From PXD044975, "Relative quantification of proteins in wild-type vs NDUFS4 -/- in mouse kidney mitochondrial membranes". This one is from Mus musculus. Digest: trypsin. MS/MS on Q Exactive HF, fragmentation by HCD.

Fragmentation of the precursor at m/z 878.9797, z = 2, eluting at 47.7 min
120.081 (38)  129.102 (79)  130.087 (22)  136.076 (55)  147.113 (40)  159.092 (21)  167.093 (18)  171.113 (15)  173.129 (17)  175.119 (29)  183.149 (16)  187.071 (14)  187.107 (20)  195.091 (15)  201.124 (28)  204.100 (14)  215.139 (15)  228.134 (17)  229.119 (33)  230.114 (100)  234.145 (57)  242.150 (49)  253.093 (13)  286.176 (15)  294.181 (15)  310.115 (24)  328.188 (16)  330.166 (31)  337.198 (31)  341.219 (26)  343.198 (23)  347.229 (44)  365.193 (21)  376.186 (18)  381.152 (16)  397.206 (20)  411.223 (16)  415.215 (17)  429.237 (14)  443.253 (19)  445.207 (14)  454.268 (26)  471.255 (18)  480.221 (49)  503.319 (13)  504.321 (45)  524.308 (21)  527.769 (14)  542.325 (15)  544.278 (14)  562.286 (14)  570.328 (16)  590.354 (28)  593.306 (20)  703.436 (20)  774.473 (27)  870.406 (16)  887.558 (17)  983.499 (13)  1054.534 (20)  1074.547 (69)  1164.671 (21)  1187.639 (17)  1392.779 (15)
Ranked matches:
  VAGHDINYLALSGVLSK, high, 99%
Monoisotopic mass: 1755.9519 Da | Explained intensity: 43% | Neutral mass: 1755.945 Da | Order not shown by the fragments: V1-A2, N7-Y8, G13-V14
Fragment annotation:
120.081 (38)(unknown)  129.102 (79)(y1-18)  130.087 (22)(y1-17)  136.076 (55)(Y immonium)  147.113 (40)(y1)  159.092 (21)(unknown)  167.093 (18)(unknown)  171.113 (15)(b2)  173.129 (17)(unknown)  175.119 (29)(unknown)  183.149 (16)(unknown)  187.071 (14)(unknown)  187.107 (20)(unknown)  195.091 (15)(unknown)  201.124 (28)(unknown)  204.100 (14)(unknown)  215.139 (15)(unknown)  228.134 (17)(b3)  229.119 (33)(unknown)  230.114 (100)(unknown)  234.145 (57)(y2)  242.150 (49)(unknown)  253.093 (13)(unknown)  286.176 (15)(unknown)  294.181 (15)(unknown)  310.115 (24)(internal GHD)  328.188 (16)(unknown)  330.166 (31)(unknown)  337.198 (31)(a4)  341.219 (26)(unknown)  343.198 (23)(unknown)  347.229 (44)(y3)  365.193 (21)(b4)  376.186 (18)(unknown)  381.152 (16)(internal AGHD)  397.206 (20)(unknown)  411.223 (16)(unknown)  415.215 (17)(unknown)  429.237 (14)(unknown)  443.253 (19)(unknown)  445.207 (14)(unknown)  454.268 (26)(unknown)  471.255 (18)(unknown)  480.221 (49)(b5)  503.319 (13)(y5)  504.321 (45)(unknown)  524.308 (21)(unknown)  527.769 (14)(b10^2)  542.325 (15)(unknown)  544.278 (14)(unknown)  562.286 (14)(unknown)  570.328 (16)(unknown)  590.354 (28)(y6)  593.306 (20)(b6)  703.436 (20)(y7)  774.473 (27)(y8)  870.406 (16)(b8)  887.558 (17)(y9)  983.499 (13)(b9)  1054.534 (20)(b10)  1074.547 (69)(unknown)  1164.671 (21)(y11)  1187.639 (17)(unknown)  1392.779 (15)(y13)